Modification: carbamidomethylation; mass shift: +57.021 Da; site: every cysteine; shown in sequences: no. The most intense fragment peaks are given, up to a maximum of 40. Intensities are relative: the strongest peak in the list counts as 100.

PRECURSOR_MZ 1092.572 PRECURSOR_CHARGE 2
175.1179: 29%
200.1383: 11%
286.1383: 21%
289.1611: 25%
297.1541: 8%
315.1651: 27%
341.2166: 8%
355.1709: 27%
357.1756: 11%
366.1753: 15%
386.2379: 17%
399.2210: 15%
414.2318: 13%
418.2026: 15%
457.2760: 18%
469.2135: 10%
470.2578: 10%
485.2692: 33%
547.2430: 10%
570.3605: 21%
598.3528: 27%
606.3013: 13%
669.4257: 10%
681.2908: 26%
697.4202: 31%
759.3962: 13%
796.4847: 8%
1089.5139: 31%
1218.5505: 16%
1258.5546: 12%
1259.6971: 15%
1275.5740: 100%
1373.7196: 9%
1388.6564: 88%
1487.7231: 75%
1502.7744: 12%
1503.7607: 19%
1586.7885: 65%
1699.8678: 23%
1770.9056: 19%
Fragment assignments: 175.1179: y1, 289.1611: y2, 418.2026: y3, 547.2430: y4, 759.3962: y6, 1089.5139: y9, 1218.5505: y10, 1275.5740: y11, 1388.6564: y12, 1487.7231: y13, 1586.7885: y14, 1699.8678: y15, 1770.9056: y16, 200.1383: b2, 315.1651: b3, 414.2318: b4, 485.2692: b5, 598.3528: b6, 697.4202: b7, 796.4847: b8, 1258.5546: y11-NH3, 297.1541: b3-H2O, 386.2379: a4, 457.2760: a5, 570.3605: a6, 669.4257: a7, 286.1383: internal-ADV, 357.1756: internal-NEL, 399.2210: internal-DVAI
Candidate: KADVAIVVLGESNELVEENR
Confidence in the match: 0.99
Mods: none; Calculated mass: 2183.1434 Da; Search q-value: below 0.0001; Organism: Flavobacterium johnsoniae; Neutral mass: 2183.129 Da

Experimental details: Sample from Flavobacterium johnsoniae UW101. Recorded for this sample: strain: UW101; material: soluble fraction; extract: SDS-PAGE gel bands, trypsin digest. Digested with trypsin. The instrument was Orbitrap Fusion Lumos.